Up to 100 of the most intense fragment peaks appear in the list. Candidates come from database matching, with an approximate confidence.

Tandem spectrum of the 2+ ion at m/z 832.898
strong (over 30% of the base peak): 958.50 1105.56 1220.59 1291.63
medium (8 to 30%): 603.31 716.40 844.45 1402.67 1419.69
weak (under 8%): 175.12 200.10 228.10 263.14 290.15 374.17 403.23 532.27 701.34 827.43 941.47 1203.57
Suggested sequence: SSAQADFNQLAELDR
Certainty: 0.99
Modifications: none; Matched intensity: 100%; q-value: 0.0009; Protein: Spectrin alpha chain, non-erythrocytic 1 (SPTAN1, Q13813); Measured neutral mass: 1663.781 Da; Specificity: one end was not made by the enzyme; Order taken from the database: S1-A3
Labelled peaks: 1291.63 -> y11 | 1220.59 -> y10 | 1105.56 -> y9 | 958.50 -> y8 | 603.31 -> y5 | 716.40 -> y6 | 1402.67 -> y12-NH3 | 844.45 -> y7 | 1419.69 -> y12 | 1203.57 -> y10-NH3 | 532.27 -> y4 | 941.47 -> y8-NH3 | 403.23 -> y3 | 701.34 -> y12-H2O 2+ | 827.43 -> y7-NH3 | 228.10 -> b3-H2O | 175.12 -> y1 | 200.10 -> AQ internal | 290.15 -> y2 | 374.17 -> b4

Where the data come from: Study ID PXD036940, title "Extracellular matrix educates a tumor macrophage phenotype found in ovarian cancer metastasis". This sample is of Homo sapiens origin. Experimental condition: clinical group: ovarian cancer metastasis; extract: ECM enrichment, urea solubilization, trypsin digest. Digest: trypsin. Tandem mass spectra were obtained on Q Exactive.